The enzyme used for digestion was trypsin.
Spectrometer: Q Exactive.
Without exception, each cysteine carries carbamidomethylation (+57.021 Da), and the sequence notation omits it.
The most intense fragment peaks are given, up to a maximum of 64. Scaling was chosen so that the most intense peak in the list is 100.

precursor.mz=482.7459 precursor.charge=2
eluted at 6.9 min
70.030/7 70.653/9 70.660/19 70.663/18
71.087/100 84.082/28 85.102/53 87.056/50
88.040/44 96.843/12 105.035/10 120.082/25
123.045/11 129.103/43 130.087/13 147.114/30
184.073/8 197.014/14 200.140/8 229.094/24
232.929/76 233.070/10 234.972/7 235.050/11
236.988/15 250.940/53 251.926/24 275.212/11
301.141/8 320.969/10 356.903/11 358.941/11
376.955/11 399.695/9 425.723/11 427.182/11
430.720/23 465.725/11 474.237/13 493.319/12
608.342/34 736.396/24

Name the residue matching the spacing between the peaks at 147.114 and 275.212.
It works out to 128.098, which fits lysine (K) (residue mass 128.095).

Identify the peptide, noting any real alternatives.
NNQDFAKK 99%

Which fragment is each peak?
a1 (87.056), Imm-D (88.040), y1-18 (129.103), y5 (608.342), y1 (147.114), Imm-K-17 (84.082), Imm-F (120.082), y6 (736.396), b2 (229.094), precursor-17^2 (474.237), y1-17 (130.087), y4 (493.319), y7^2 (425.723), y2 (275.212)

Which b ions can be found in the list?
b2.

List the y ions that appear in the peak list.
y1, y2, y4, y5, y6 and y7.

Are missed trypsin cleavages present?
1 missed: after K7.

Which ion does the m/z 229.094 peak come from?
m/z 229.094 is assigned as b2, that is, the first 2 residues (NN), charge 1+.